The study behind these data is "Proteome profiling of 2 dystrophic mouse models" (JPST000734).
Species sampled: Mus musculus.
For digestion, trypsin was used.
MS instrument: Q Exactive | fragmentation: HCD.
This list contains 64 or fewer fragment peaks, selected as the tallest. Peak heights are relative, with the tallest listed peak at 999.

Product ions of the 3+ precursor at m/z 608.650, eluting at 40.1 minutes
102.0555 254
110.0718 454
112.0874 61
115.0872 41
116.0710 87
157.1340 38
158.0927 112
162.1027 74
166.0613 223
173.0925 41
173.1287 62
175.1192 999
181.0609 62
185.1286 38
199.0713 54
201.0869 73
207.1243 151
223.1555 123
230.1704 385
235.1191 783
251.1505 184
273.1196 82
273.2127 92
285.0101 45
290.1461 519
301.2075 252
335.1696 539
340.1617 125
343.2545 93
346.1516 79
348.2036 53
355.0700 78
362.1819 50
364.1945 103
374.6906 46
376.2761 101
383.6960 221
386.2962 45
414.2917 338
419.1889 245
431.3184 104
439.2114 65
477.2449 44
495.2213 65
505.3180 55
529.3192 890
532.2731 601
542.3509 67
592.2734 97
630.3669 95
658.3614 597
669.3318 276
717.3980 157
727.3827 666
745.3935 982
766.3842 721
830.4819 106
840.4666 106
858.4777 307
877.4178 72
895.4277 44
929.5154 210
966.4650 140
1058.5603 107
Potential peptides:
1. [TMT6plex]-ALDESLAEPHLEDR	almost certain, 99%
Mods: a TMT 6/10/11-plex tag on the N-terminus; Molecular formula: C75[13C]4H127N20[15N]O28; Calculated monoisotopic mass: 1822.9264 Da; Intensity explained: 89%; Cleavages seen: 13 of 13; Protein's organism: Mus musculus; Stretches of unproven order: none
Identified fragments: 175.1192: y1; 290.1461: y2; 419.1889: y3; 532.2731: y4; 669.3318: y5; 335.1696: y5++; 766.3842: y6; 383.6960: y6++; 895.4277: y7; 966.4650: y8; 301.2075: b1; 414.2917: b2; 529.3192: b3; 658.3614: b4; 745.3935: b5; 858.4777: b6; 929.5154: b7; 1058.5603: b8; 158.0927: y1-NH3; 273.1196: y2-NH3; 374.6906: y6-H2O++; 877.4178: y7-H2O; 439.2114: y7-H2O++; 727.3827: b5-H2O; 840.4666: b6-H2O; 273.2127: a1; 386.2962: a2; 630.3669: a4; 717.3980: a5; 830.4819: a6; 157.1340: int(LA-CO); 173.0925: int(AE-CO); 185.1286: int(LA); 201.0869: int(AE); 207.1243: int(PH-CO); 223.1555: int(HL-CO); 235.1191: int(PH); 251.1505: int(HL); 348.2036: int(PHL); 477.2449: int(EPHL); 495.2213: int(HLED); 592.2734: int(PHLED); 102.0555: imm(E); 110.0718: imm(H); 112.0874: imm(R-NH3); 230.1704: tag ion